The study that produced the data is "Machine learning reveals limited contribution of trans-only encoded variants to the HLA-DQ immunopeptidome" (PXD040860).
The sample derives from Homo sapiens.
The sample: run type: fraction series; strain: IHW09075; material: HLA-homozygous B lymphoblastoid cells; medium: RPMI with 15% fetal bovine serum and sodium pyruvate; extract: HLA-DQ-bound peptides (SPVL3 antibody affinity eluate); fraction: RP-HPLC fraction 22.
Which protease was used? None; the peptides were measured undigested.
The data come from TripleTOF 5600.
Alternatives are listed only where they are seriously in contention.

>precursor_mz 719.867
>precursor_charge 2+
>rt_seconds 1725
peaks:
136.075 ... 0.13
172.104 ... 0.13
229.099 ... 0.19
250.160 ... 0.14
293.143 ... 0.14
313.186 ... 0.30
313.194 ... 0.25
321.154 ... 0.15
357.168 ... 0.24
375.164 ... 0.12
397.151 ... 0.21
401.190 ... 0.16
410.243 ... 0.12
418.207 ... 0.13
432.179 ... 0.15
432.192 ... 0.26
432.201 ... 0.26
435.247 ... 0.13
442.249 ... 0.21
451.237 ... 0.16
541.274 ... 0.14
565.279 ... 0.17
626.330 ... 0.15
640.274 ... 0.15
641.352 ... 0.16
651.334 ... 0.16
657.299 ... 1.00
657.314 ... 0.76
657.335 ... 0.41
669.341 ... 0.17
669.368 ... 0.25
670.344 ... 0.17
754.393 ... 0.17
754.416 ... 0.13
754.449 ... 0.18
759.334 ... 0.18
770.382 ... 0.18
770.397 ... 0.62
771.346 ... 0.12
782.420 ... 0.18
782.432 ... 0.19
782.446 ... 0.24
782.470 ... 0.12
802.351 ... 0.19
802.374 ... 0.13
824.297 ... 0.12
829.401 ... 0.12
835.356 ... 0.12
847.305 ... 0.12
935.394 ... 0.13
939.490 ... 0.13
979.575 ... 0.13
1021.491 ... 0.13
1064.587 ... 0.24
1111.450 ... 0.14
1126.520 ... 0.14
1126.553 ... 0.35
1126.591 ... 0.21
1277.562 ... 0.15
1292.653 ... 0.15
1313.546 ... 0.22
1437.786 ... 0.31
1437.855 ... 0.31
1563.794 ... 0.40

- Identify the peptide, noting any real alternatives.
  QALPMGALPQGPMQ 0.95

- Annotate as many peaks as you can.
  m/z 375.164: y3
m/z 432.192: y4
m/z 657.299: y6
m/z 770.382: y7
m/z 1126.553: y11
m/z 313.186: b3
m/z 410.243: b4
m/z 541.274: b5
m/z 669.341: b7
m/z 782.420: b8
m/z 1064.587: b11
m/z 1292.653: b13
m/z 640.274: y6-NH3
m/z 651.334: b7-H2O
m/z 172.104: a2
m/z 641.352: a7

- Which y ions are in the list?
  y3, y4, y6, y7 and y11.

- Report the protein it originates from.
  HLA class II histocompatibility antigen gamma chain (CD74, P04233), residues 116 to 129.